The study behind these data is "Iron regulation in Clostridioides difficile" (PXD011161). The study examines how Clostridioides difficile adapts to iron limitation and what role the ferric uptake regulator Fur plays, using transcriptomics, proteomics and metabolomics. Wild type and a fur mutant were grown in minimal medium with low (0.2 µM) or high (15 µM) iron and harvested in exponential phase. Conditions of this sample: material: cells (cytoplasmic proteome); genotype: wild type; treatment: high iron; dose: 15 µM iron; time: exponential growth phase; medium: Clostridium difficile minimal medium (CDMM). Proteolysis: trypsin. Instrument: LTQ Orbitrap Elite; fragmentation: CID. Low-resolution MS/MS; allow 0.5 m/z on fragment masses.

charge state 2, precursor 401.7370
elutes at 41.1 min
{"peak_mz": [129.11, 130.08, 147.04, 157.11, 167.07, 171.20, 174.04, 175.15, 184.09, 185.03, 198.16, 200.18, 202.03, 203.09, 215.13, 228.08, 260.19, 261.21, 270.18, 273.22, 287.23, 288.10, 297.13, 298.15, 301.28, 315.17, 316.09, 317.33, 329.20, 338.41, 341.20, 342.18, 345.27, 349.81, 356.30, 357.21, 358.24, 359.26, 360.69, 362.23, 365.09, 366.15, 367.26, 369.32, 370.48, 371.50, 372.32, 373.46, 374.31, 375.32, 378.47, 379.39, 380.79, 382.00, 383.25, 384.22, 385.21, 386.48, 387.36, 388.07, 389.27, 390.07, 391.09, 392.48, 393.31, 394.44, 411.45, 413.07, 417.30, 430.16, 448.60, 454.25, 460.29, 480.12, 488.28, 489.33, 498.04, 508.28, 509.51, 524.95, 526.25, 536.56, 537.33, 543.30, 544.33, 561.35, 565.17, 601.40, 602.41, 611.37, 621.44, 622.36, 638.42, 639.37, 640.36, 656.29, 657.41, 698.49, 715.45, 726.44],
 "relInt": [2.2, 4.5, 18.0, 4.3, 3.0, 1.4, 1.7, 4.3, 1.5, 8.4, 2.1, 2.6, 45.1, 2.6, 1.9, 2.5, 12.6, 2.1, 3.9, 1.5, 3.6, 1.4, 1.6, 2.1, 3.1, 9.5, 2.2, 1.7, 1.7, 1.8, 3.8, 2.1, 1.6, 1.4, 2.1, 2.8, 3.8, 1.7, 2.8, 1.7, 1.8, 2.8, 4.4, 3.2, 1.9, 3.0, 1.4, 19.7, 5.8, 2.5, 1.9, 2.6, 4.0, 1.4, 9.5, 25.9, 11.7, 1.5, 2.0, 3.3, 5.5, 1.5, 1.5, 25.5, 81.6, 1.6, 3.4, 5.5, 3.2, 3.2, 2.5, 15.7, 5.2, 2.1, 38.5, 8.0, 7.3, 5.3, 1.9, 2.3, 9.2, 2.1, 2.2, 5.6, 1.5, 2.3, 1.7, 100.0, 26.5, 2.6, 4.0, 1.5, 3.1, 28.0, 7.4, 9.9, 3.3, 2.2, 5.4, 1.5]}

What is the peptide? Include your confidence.
SNIDILK
Match confidence: almost certain
Next best: none

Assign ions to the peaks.
* 129.11 = y1-H2O
* 130.08 = y1-NH3
* 147.04 = y1
* 185.03 = b2-NH3
* 202.03 = b2
* 260.19 = y2
* 287.23 = a3
* 298.15 = b3-NH3
* 315.17 = b3
* 373.46 = y3
* 374.31 = y3 13C
* 392.48 = prec-H2O^2
* 430.16 = b4
* 488.28 = y4
* 489.33 = y4 13C
* 526.25 = b5-NH3
* 543.30 = b5
* 544.33 = b5 13C
* 601.40 = y5
* 602.41 = y5 13C
* 638.42 = b6-H2O
* 639.37 = b6-NH3
* 640.36 = b6-NH3 13C
* 656.29 = b6
* 657.41 = b6 13C
* 715.45 = y6

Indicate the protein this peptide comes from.
Tellurium resistance protein (SAMEA1402366_00076, A0AB74QY65), residues 188 to 194; the same sequence is also encoded elsewhere (other genes: 3).